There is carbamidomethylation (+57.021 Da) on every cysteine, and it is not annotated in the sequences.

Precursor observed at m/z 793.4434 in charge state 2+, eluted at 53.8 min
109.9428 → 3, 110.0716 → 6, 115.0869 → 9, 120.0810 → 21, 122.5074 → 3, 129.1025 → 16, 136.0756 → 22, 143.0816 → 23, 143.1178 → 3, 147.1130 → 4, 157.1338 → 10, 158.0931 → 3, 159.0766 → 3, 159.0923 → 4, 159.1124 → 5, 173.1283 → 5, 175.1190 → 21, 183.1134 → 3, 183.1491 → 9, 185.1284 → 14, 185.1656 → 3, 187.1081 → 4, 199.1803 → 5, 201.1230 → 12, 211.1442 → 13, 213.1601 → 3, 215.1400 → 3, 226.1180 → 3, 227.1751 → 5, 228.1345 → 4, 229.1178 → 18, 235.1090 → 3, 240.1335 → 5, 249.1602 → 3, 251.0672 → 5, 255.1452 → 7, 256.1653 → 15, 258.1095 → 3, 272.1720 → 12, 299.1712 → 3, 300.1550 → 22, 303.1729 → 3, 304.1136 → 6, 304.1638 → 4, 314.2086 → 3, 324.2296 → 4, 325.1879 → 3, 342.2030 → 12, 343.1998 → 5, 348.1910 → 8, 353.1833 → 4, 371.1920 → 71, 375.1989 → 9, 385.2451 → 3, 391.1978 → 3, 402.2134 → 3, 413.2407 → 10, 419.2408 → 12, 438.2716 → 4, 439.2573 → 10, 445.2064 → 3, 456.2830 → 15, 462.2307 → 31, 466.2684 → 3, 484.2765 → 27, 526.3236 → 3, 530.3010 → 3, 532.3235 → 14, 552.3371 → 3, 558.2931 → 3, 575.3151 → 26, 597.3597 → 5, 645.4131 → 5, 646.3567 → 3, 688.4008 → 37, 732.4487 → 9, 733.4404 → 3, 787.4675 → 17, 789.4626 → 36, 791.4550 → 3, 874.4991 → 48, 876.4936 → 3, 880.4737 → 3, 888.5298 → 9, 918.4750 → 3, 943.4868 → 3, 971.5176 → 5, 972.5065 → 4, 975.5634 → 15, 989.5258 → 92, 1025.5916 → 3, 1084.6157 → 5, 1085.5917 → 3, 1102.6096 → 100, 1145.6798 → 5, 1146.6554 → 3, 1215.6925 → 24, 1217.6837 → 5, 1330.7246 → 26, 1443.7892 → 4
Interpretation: AALDILDSVLLSAER
Estimated confidence: secure
Mods: none
Chemical formula: C69H120N18O24
Calculated mass: 1584.8723 Da
Precursor mass error: -0.0 ppm
Share of listed intensity explained: 69%
Backbone bonds with an ion: 13 of 14
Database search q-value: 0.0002
Precursor neutral mass: 1584.872 Da
Ions assigned:
- 115.0869: a2
- 143.0816: b2
- 157.1338: int. AL-28
- 158.0931: y1-17
- 159.0766: int. SA
- 159.1124: int. SV-28
- 173.1283: int. LS-28
- 175.1190: y1
- 183.1134: int. LS-18
- 185.1284: int. AL
- 185.1656: int. VL-28
- 187.1081: int. SV
- 199.1803: int. IL-28
- 201.1230: int. LS
- 213.1601: int. VL
- 227.1751: int. IL
- 229.1178: int. LD
- 256.1653: b3
- 300.1550: int. ALD
- 304.1638: y2
- 314.2086: int. LLS
- 342.2030: int. LDI
- 343.1998: a4
- 353.1833: b4-18
- 371.1920: b4
- 375.1989: y3
- 385.2451: int. LLSA
- 413.2407: int. ALDI
- 445.2064: y4-17
- 456.2830: a5
- 462.2307: y4
- 466.2684: b5-18
- 484.2765: b5
- 558.2931: y5-17
- 575.3151: y5
- 597.3597: b6
- 688.4008: y6
- 787.4675: y7
- 874.4991: y8
- 880.4737: b9-18
- 971.5176: y9-18
- 972.5065: y9-17
- 989.5258: y9
- 1085.5917: y10-17
- 1102.6096: y10
- 1215.6925: y11
- 1330.7246: y12

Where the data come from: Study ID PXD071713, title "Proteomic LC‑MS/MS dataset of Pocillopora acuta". Species sampled: Pocillopora acuta. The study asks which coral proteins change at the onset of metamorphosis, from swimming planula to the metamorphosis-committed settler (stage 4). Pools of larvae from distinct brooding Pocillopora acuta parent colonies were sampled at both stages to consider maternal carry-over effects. Sample conditions: material: whole larvae (pool of 10); time: stage 4 settler. The digestion used trypsin. These are HCD spectra acquired on Q Exactive HF.